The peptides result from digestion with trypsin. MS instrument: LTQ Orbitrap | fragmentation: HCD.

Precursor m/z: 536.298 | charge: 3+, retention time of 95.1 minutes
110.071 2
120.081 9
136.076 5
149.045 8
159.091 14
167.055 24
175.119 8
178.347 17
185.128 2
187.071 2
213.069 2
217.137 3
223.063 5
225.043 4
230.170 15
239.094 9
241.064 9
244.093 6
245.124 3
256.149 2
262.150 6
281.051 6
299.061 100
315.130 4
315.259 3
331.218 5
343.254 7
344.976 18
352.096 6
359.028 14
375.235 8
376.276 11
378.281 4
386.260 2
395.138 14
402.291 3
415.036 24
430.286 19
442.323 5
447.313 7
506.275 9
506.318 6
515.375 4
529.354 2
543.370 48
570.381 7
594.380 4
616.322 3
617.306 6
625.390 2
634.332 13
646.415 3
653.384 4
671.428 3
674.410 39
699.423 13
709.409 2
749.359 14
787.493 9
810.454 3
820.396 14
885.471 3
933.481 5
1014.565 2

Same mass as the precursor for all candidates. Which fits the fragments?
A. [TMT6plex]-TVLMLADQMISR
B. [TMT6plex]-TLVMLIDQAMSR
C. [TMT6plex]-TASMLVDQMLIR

The answer is A. Count the b and y ions that match: 13 for A, 8 for B and 2 for C.

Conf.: almost certain, 99%
Fragment annotation: y1+ (175.119), cleaved tag (230.170), y2-NH3+ (245.124), y2+ (262.150), ADQ internal (315.130), b1+ (331.218), y3+ (375.235), a2+ (402.291), b2+ (430.286), y4+ (506.275), a3+ (515.375), b3+ (543.370), y5-H2O+ (616.322), y5-NH3+ (617.306), y5+ (634.332), a4+ (646.415), b4+ (674.410), y6+ (749.359), b5+ (787.493), y7+ (820.396), y8+ (933.481)
Probable second peptide in the scan: [TMT6plex]-LVQEVTDFAK[TMT6plex]/3 at m/z 536.65, with y1+ (376.276), b2+ (442.323), y2+ (447.313), b3+ (570.381), y3+ (594.380), b4+ (699.423), y4+ (709.409), y5+ (810.454), b7+ (1014.565)